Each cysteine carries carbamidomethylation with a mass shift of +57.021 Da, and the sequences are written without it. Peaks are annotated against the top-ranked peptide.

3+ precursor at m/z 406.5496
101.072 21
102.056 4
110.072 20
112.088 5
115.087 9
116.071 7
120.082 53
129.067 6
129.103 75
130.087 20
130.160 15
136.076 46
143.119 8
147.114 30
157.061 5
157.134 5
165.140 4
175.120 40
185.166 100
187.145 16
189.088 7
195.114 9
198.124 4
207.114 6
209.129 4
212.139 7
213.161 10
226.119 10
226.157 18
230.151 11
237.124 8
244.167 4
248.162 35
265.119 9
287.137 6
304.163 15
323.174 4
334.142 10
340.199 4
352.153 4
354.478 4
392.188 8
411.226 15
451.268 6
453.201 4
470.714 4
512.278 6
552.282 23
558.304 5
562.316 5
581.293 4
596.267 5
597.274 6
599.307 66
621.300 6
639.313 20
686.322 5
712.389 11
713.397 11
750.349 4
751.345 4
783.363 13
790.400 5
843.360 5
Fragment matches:
mz,ion
101.072,imm(Q)
102.056,imm(E)
112.088,imm(R-NH3)
120.082,imm(F)
175.120,y1
209.129,b2-NH3
226.157,b2
287.137,y2-NH3
304.163,y2
323.174,internal PPQ
451.268,b4
552.282,y4
621.300,y5-H2O
639.313,y5
750.349,y6-NH3
Peptide: KPPQQSFTER
Probability correct: 0.99
Calculated mass: 1216.6200 Da
Precursor mass error: +5.7 ppm
Intensity explained: 25%
Bonds covered: 6 of 9
Protein: Altered inheritance of mitochondria protein 36, mitochondrial (AIM36, Q5ALN1)
Protein positions: 82-91
Measured neutral mass: 1216.627 Da
Stretches of unproven order: K1-P2, P3-Q4, F7-T8

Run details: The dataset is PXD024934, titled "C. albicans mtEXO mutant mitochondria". The sample was sourced from Candida albicans. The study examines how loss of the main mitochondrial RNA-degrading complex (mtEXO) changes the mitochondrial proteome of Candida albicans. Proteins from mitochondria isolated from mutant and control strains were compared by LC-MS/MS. Experimental condition: material: isolated mitochondria; extract: FASP trypsin digest. enzyme=trypsin. Mass spectrometer: LTQ Orbitrap Elite. Fragmentation method: HCD.